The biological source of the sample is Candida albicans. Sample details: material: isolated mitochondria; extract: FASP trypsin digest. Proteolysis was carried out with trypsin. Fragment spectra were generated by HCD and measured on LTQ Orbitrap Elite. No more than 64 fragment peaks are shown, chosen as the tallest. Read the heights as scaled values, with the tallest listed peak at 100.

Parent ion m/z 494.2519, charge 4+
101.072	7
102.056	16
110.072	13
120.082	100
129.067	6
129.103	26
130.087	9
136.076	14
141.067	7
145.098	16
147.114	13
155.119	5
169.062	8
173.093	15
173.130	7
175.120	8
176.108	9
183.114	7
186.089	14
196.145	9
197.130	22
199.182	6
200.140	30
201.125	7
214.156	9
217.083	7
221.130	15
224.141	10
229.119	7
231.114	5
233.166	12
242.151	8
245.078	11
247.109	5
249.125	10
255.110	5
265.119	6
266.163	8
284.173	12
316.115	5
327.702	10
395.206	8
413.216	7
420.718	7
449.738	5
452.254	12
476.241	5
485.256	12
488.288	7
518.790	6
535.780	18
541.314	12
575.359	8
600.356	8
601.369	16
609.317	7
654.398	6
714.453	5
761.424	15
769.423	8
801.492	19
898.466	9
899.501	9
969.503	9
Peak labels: imm(F) = 120.082; y1-H2O = 129.103; y9 2+ = 535.780; internal TA-CO = 145.098; imm(E) = 102.056; internal TF-CO = 221.130; internal TA = 173.093; imm(H) = 110.072; y1 = 147.114; b4-H2O = 452.254; y8 2+ = 485.256; y2 = 284.173; y4 = 541.314; internal DE = 245.078; y5 2+ = 327.702; b2-H2O = 224.141; internal TF = 249.125; y7 = 898.466; a2 = 214.156; y1-NH3 = 130.087; y8 = 969.503; y3-H2O = 395.206; y2-H2O = 266.163; y6 = 769.423; b2 = 242.151; internal ID-CO = 201.125; a1 = 101.072; internal ID = 229.119; y3 = 413.216; internal DE-CO = 217.083; y10 2+ = 609.317; y5 = 654.398; internal AED = 316.115; internal TF-H2O = 231.114; y7 2+ = 449.738
Candidate: QLIDEGTFTAEDIKEHK
ID confidence: secure
Formula: C86H136N22O31
Bonds covered: 11 of 16
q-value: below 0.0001
Source protein: 2-oxoglutarate dehydrogenase, mitochondrial (KGD1, A0A1D8PJ26)
Position in protein: 525-541
Protein's organism: Candida albicans
Residues whose order the peaks leave open: Q1-L2, I3-T7